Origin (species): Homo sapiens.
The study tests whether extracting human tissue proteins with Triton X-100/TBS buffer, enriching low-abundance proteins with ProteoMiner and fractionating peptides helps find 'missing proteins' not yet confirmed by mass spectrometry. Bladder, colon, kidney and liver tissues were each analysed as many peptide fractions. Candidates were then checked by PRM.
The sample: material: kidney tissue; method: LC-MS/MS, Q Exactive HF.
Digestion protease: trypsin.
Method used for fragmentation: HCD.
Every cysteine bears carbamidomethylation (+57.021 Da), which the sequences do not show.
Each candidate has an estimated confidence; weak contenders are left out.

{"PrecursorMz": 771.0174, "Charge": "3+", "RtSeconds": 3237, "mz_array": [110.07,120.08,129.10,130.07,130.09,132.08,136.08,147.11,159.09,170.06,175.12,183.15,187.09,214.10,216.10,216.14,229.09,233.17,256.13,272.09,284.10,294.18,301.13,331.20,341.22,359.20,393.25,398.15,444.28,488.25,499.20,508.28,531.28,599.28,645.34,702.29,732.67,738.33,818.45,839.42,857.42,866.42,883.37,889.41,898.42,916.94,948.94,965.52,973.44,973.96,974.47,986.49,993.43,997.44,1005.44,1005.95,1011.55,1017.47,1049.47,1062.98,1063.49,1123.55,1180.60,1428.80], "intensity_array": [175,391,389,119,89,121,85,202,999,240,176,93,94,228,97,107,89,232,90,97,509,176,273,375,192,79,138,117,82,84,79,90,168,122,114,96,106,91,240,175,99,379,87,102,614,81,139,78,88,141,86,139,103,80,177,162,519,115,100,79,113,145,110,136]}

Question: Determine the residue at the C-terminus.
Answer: Lysine (K)

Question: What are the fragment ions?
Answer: Imm-H (110.07) | Imm-F (120.08) | y1-H2O (129.10) | y1-NH3 (130.09) | y1 (147.11) | Imm-W (159.09) | internal-NT (216.10) | internal-NN (229.09) | b2-NH3 (284.10) | y2 (294.18) | b2 (301.13) | y3 (393.25) | b3-NH3 (398.15) | b4-NH3 (499.20) | y4 (508.28) | y5 (645.34) | y7 (839.42) | y15-CH4SO^2 (866.42) | y15-H2O^2 (889.41) | y15^2 (898.42) | y16-CH4SO^2 (916.94) | y16^2 (948.94) | y17-CH4SO^2 (973.96) | y8 (986.49) | y17-NH3^2 (997.44) | y17^2 (1005.95) | y18^2 (1062.98) | y18^2 iso1 (1063.49) | y9 (1123.55)

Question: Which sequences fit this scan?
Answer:
1) WNNTPM(+15.99)DEALHFGHHDVFK | 99%

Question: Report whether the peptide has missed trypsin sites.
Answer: Zero.

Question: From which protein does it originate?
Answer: Glutaminase kidney isoform, mitochondrial (GLS, O94925), residues 619 to 637.

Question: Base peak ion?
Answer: mz=159.09; ion=Imm-W; description=the immonium ion of tryptophan